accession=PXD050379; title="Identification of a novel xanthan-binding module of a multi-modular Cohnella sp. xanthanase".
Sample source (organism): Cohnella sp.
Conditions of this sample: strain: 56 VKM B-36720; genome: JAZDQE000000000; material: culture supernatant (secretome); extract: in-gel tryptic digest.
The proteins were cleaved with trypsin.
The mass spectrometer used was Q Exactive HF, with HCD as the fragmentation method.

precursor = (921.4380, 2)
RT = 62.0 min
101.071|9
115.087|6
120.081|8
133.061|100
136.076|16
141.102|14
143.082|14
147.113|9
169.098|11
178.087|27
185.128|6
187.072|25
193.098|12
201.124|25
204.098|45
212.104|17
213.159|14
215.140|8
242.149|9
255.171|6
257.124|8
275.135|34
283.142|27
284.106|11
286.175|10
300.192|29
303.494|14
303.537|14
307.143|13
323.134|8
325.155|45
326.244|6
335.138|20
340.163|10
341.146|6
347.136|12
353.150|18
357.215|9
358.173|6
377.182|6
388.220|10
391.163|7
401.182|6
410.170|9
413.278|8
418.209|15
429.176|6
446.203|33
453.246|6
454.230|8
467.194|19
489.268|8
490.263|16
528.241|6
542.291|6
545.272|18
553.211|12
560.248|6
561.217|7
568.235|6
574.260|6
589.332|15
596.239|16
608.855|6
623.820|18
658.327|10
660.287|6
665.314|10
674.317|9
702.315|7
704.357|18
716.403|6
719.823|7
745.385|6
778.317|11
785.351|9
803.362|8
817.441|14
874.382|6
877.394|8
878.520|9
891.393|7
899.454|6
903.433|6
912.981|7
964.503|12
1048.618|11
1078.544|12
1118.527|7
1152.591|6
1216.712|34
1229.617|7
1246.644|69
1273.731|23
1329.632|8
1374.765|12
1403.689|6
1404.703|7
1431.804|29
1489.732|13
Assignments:
| m/z | ion |
|---|---|
| 147.113 | y1 |
| 490.263 | y6 |
| 589.332 | y7 |
| 704.357 | y8 |
| 817.441 | y9 |
| 964.503 | y10 |
| 1078.544 | y11 |
| 1246.644 | y13 |
| 623.820 | y13^2+ |
| 1489.732 | y16 |
| 353.150 | b2 |
| 410.170 | b3 |
| 467.194 | b4 |
| 596.239 | b5 |
| 1229.617 | y13-NH3 |
| 335.138 | b2-H2O |
| 178.087 | a1 |
| 325.155 | a2 |
| 283.142 | internal PAN |
| 341.146 | internal GGEP |
| 391.163 | internal FGGE |
| 120.081 | F immonium |
| 136.076 | Y immonium |
Match: (+42.01)-YFGGEPANFLDVGGGATK
Chance of being right: 85%
Mods: acetylation on the N-terminus | Monoisotopic mass: 1840.8632 Da | Precursor error: -0.9 ppm | Explained intensity: 30% | Bond coverage: 11 of 17 | Protein: Succinate--CoA ligase [ADP-forming] subunit beta (sucC, A0ABT6THP0) | Position in protein: 278-295 | Order not fixed by the main ion series: Y1-F2, P6-A7, G13-T17